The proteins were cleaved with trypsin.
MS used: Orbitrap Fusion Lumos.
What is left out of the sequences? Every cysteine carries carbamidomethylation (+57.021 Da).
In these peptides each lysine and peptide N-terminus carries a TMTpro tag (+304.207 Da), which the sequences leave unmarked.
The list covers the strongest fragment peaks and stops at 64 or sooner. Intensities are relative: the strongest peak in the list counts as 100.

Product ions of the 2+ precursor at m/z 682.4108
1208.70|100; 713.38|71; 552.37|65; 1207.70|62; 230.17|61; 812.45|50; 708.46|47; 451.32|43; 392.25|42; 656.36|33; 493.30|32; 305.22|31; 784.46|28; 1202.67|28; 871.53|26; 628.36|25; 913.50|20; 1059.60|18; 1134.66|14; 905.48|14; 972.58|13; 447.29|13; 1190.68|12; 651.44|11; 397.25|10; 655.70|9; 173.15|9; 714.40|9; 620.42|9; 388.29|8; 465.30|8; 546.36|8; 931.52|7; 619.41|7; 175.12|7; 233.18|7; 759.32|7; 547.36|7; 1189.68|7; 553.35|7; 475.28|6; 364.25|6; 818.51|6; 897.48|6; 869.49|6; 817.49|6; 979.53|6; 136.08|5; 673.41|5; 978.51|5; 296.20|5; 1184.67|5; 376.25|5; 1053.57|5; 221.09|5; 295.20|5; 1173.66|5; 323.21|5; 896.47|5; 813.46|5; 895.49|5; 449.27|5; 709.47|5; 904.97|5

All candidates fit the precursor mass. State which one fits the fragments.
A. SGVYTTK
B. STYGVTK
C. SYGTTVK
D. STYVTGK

B, peptide STYGVTK. Matched b and y ion counts: 7 for A, 12 for B, 6 for C and 8 for D.

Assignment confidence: firm
Identified fragments: immonium Y = 136.08, YG internal = 221.09, intact tag = 305.22, a1 = 364.25, b1 = 392.25, y1 = 451.32, a2 = 465.30, b2-H2O = 475.28, b2 = 493.30, y2 = 552.37, a3 = 628.36, y3 = 651.44, b3 = 656.36, parent-H2O++ = 673.41, y4 = 708.46, b4 = 713.38, a5 = 784.46, b5 = 812.45, y5 = 871.53, b6-H2O = 895.49, b6 = 913.50, y6 = 972.58